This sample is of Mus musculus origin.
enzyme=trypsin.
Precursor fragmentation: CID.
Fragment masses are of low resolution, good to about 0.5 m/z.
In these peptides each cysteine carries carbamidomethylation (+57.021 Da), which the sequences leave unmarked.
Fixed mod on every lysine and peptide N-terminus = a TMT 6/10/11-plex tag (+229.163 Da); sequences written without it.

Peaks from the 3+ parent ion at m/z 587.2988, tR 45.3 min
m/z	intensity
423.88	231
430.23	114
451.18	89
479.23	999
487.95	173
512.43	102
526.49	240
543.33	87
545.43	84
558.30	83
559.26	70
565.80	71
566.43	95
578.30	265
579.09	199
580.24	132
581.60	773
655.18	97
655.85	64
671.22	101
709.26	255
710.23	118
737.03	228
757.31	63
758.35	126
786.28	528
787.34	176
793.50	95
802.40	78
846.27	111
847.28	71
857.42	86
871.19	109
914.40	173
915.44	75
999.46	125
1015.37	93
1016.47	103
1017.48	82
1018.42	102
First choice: AEIQDQHEEYIR [99%]
PTMs: only the fixed ones; Precursor error: +0.3 ppm; Matched intensity: 72%; Bonds covered: 9 of 11; Source protein: Kinesin-like protein KIF3C (Kif3c, O35066); Neutral mass: 1758.875 Da
Fragment annotation:
423.88,y_6++
430.23,b_2+
451.18,y_3+
479.23,y_7-NH3++ or y_7-H2O++
487.95,y_7++
526.49,b_7++
543.33,b_3+
545.43,y_8++
581.60,precursor-H2O+++
655.18,b_9++
671.22,b_4+
709.26,y_5+
710.23,y_5+ 13C
737.03,b_10++
758.35,a_5+
786.28,b_5+
787.34,b_5+ 13C
793.50,b_11++
846.27,y_6+
847.28,y_6+ 13C
914.40,b_6+
915.44,b_6+ 13C